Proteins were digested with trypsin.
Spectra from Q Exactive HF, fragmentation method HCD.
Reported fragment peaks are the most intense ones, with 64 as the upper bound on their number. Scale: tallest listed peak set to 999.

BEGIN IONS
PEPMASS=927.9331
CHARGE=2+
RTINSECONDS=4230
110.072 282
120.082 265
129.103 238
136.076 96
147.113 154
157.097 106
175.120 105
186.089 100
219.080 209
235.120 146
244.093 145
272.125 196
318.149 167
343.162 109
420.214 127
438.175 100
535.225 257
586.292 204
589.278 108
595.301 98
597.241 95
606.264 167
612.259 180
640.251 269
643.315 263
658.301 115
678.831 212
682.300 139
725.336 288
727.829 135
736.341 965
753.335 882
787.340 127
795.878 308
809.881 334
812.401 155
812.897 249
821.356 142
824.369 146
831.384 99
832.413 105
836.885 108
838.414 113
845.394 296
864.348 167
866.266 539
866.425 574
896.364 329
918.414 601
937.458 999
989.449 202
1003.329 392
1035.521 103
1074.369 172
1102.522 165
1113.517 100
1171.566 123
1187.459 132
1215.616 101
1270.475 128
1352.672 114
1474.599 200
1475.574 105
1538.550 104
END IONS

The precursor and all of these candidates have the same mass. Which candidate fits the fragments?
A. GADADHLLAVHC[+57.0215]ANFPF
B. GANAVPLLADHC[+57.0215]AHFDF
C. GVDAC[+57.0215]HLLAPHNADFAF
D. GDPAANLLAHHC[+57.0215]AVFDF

C, GVDAC[+57.0215]HLLAPHNADFAF.

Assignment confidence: very high
Peak labels:
mz,ion
110.072,immonium H
120.082,immonium F
129.103,a2
157.097,b2
186.089,internal-NA
235.120,internal-PH
272.125,b3
343.162,b4
438.175,internal-HNAD
535.225,internal-PHNAD
586.292,b11²⁺
612.259,a6
640.251,b6
643.315,b12²⁺
678.831,b13²⁺
682.300,internal-PHNADF
727.829,b14-NH3²⁺
736.341,b14²⁺
753.335,b7
809.881,b15²⁺
821.356,y7
836.885,b16-NH3²⁺
845.394,b16²⁺
866.425,b8
918.414,y8
937.458,b9
989.449,y9
1102.522,y10
1171.566,b11
1215.616,y11
1352.672,y12